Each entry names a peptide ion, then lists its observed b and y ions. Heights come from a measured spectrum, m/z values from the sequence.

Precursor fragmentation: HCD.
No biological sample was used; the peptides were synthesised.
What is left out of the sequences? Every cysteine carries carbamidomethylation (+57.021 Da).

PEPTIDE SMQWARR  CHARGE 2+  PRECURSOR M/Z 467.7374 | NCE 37
175.1190 100 y1+
219.0798 24 b2+
294.6719 8 y4++
331.2201 3 y2+
347.1384 20 b3+
358.7012 19 y5++
402.2572 10 y3+
424.2214 19 y6++
533.2177 5 b4+
588.3365 14 y4+
604.2548 2 b5+
716.3951 10 y5+
760.3559 9 b6+

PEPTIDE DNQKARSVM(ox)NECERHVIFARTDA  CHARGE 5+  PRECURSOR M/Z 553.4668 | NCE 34
205.0819 2 y2+
230.0771 13 b2+
340.6718 6 y6++
349.5064 1 b9+++
357.1881 1 b6++
358.1357 3 b3+
395.8878 1 y10+++
397.2138 3 y7++
400.7041 2 b7++
450.2383 3 b8++
462.2307 11 y4+
523.7560 3 b9++
533.2678 37 y5+
535.2597 4 y13+++
578.9264 13 b14+++
580.7775 3 b10++
593.3280 3 y10++
624.6127 42 b15+++
645.2988 5 b11++
657.6355 11 b16+++
657.8493 4 y11++
680.3362 100 y6+
695.3302 2 b17+++
737.8646 9 y12++
744.3530 2 b18+++
793.4203 15 y7+
802.3859 3 y13++
859.4073 4 y14++
867.8859 7 b14++
936.4154 9 b15++

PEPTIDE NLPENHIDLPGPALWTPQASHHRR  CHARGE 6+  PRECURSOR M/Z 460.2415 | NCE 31
175.1190 21 y1+
228.1343 16 b2+
303.1726 2 y4++
330.1776 27 y8+++
346.6886 5 y5++
382.2072 20 y6++
446.2365 20 y7++
494.7628 100 y8++
519.6113 3 y13+++
523.7669 10 b9++
545.2867 30 y9++
572.2933 3 b10++
600.8040 5 b11++
638.3263 41 y10++
692.3699 5 y5+
694.8683 14 y11++
730.3869 9 y12++
730.3873 9 y19+++
1046.5265 4 b9+
1200.6007 2 b11+

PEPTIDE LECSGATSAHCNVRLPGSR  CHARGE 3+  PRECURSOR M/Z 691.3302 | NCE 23
243.1339 20 b2+
403.1646 8 b3+
598.3093 8 y10++
618.2552 8 b6+
633.8278 9 y11++
677.3439 22 y12++
727.8677 42 y13++
763.3862 24 y14++
791.8970 62 y15++
835.4130 63 y16++
877.3720 8 b9+
915.4283 100 y17++

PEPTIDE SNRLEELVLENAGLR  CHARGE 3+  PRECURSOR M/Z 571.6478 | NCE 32
175.1190 12 y1+
202.0822 1 b2+
208.6344 1 y4++
265.6559 1 y5++
288.2030 4 y2+
300.6586 1 b5++
330.1772 1 y6++
345.2245 20 y3+
358.1833 5 b3+
365.1799 7 b6++
386.7192 5 y7++
416.2616 18 y4+
421.7220 17 b7++
436.2534 1 y8++
471.2562 8 b8++
471.2674 8 b4+
527.7982 1 b9++
530.3045 65 y5+
592.3195 1 b10++
600.3100 12 b5+
659.3471 85 y6+
684.8595 3 b12++
729.3526 63 b6+
772.4312 100 y7+
813.4521 1 y14++
842.4366 81 b7+
871.4996 17 y8+
941.5051 56 b8+
984.5837 1 y9+
1054.5891 7 b9+
1113.6262 1 y10+
1183.6317 2 b10+

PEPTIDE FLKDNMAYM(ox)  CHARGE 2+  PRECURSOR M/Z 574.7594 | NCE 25
166.0532 100 y1+
261.1598 11 b2+
329.1166 85 y2+
375.1862 1 b6++
389.2547 2 b3+
400.1537 15 y3+
410.7047 4 b7++
492.2364 2 b8++
501.2252 1 y8++
504.2816 4 b4+
531.1942 4 y4+
618.3246 5 b5+
645.2371 1 y5+
749.3651 16 b6+
820.4022 48 b7+
888.3590 42 y7+
983.4655 43 b8+
1001.4431 8 y8+

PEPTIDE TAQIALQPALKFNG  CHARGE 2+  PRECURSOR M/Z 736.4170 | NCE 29
173.0921 35 b2+
190.0822 5 y2+
301.1506 74 b3+
337.1506 8 y3+
414.2347 28 b4+
465.2456 37 y4+
485.2718 33 b5+
578.3297 14 y5+
598.3559 23 b6+
649.3668 4 y6+
650.3746 5 y12++
726.4145 11 b7+
746.4196 100 y7+
874.4781 8 y8+
987.5622 19 y9+
1058.5994 34 y10+
1171.6833 13 y11+
1282.7518 4 b12+

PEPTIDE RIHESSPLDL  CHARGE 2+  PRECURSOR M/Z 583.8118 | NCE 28
132.1019 8 y1+
247.1288 21 y2+
270.1924 3 b2+
312.1666 2 b5++
355.6826 13 b6++
360.2129 1 y3+
404.2090 15 b7++
407.2514 9 b3+
457.2657 22 y4+
460.7511 18 b8++
518.2645 100 b9++
536.2939 11 b4+
544.2977 4 y5+
623.3260 11 b5+
631.3297 1 y6+
710.3580 65 b6+
897.4312 2 y8+
920.4948 30 b8+
1035.5217 19 b9+

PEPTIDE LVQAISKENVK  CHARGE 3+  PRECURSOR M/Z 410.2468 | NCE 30
147.1128 100 y1+
213.1598 27 b2+
352.7005 26 y6++
360.2242 18 y3+
409.2425 22 y7++
444.7611 26 y8++
489.2667 32 y4+
508.7904 42 y9++
558.3246 46 y10++
617.3617 23 y5+
704.3937 78 y6+
817.4778 50 y7+
888.5149 57 y8+

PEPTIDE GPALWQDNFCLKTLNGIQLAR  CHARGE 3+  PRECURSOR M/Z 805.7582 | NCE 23
155.0815 11 b2+
175.1190 3 y1+
226.1186 35 b3+
246.1561 2 y2+
339.2027 26 b4+
359.2401 1 y3+
386.2272 1 y7++
487.2987 4 y4+
493.2931 1 y9++
525.2820 22 b5+
557.3406 7 y10++
600.3828 1 y5+
613.8826 2 y11++
653.3406 6 b6+
657.4042 10 y6+
693.8979 5 y12++
715.8479 1 b12++
766.3718 5 b13++
767.4321 4 y13++
768.3675 3 b7+
771.4471 17 y7+
822.9138 5 b14++
824.4536 12 y14++
879.9352 2 b15++
881.9670 29 y15++
884.5312 6 y8+
945.9963 58 y16++
985.5789 11 y9+
1029.4789 2 b9+
1039.0360 100 y17++
1095.5780 22 y18++
1113.6738 2 y10+
1131.0966 12 y19++
1189.5095 2 b10+
1226.7579 1 y11+
1302.5936 3 b11+
1386.7886 1 y12+
1430.6885 1 b12+

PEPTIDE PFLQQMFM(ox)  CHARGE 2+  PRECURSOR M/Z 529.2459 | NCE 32
166.0532 100 y1+
245.1284 26 b2+
313.1216 41 y2+
358.2125 12 b3+
486.2711 10 b4+
614.3297 33 b5+

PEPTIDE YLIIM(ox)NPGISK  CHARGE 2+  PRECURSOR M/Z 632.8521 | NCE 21
147.1128 6 y1+
234.1448 31 y2+
277.1547 100 b2+
347.2289 4 y3+
390.2387 44 b3+
404.2504 2 y4+
438.2364 5 y8++
494.7784 74 y9++
501.3031 22 y5+
503.3228 10 b4+
551.3204 10 y10++
615.3461 22 y6+
650.3582 11 b5+
762.3815 43 y7+
764.4011 10 b6+
861.4539 1 b7+
875.4655 77 y8+
918.4753 4 b8+
988.5496 75 y9+
1031.5594 15 b9+
1101.6337 3 y10+
1118.5914 3 b10+

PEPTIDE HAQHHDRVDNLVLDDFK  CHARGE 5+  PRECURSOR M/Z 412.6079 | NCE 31
147.1128 14 y1+
209.1033 13 b2+
237.6140 1 b4++
294.1812 30 y2+
294.8074 1 b7+++
306.1435 1 b5++
327.8302 1 b8+++
337.1619 4 b3+
363.6570 1 b6++
366.1725 36 b9+++
404.1869 43 b10+++
409.2082 11 y3+
441.7075 3 b7++
441.8816 2 b11+++
474.2208 5 b4+
491.2417 1 b8++
524.2351 21 y4+
548.7552 21 b9++
605.7767 100 b10++
611.2797 1 b5+
637.3192 24 y5+
662.3187 11 b11++
711.8529 1 b12++
726.3066 2 b6+
736.3876 1 y6+
882.4078 1 b7+
1210.5460 1 b10+

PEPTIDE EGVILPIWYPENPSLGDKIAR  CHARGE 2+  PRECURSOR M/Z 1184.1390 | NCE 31
175.1190 3 y1+
187.0713 14 b2+
286.1397 44 b3+
399.2238 32 b4+
487.3351 19 y4+
512.3079 6 b5+
609.3607 6 b6+
648.8489 15 y12++
659.3835 4 y6+
730.3806 5 y13++
823.4203 5 y14++
859.4996 3 y8+
928.4887 30 y16++
956.5524 19 y9+
985.0307 14 y17++
1070.5953 11 y10+
1071.5874 5 b9+
1199.6378 4 y11+
1296.6907 100 y12+
1297.6827 16 b11+
1459.7540 45 y13+
1645.8333 26 y14+
1758.9174 3 y15+
1855.9701 68 y16+